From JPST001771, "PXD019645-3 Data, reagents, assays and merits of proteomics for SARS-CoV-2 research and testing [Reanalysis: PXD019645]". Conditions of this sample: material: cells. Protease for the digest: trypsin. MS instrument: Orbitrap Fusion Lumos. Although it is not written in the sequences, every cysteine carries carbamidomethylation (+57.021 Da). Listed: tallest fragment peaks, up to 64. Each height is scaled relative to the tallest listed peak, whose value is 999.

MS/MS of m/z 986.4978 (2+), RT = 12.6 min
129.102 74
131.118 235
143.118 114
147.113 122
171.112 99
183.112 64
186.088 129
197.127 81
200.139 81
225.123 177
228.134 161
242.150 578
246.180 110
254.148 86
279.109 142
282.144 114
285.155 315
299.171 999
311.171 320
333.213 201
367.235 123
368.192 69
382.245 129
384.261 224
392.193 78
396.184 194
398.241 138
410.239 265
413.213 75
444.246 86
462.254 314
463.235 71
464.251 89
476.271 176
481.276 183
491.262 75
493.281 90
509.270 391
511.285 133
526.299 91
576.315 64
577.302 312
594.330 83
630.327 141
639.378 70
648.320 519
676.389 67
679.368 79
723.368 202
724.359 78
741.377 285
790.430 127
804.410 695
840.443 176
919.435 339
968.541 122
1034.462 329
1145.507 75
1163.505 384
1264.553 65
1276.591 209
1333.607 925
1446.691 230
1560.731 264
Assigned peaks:
mz,ion
147.113,y1
246.180,y2
333.213,y3
462.254,y4
648.320,y6
804.410,y8
919.435,y9
1034.462,y10
1163.505,y11
1276.591,y12
1333.607,y13
1446.691,y14
1560.731,y15
242.150,b2
299.171,b3
526.299,b5
639.378,b6
129.102,y1-18
444.246,y4-18
225.123,b2-17
282.144,b3-17
509.270,b5-17
679.368,b7-17
143.118,internal GI-28
171.112,internal GI
186.088,internal QG
200.139,internal IN-28
228.134,internal IN
285.155,internal GIN
398.241,internal GINL
413.213,internal QGIN
Peptide matches:
* LQGINLGLEDDGVADESVK (confident, 99%)
PTMs: none
Formula: C83H138N22O33
Mass error: +0.7 ppm
Bond coverage: 15 of 18
Precursor neutral mass: 1970.981 Da
Order not fixed by the main ion series: L1-Q2, G12-V13, A14-D15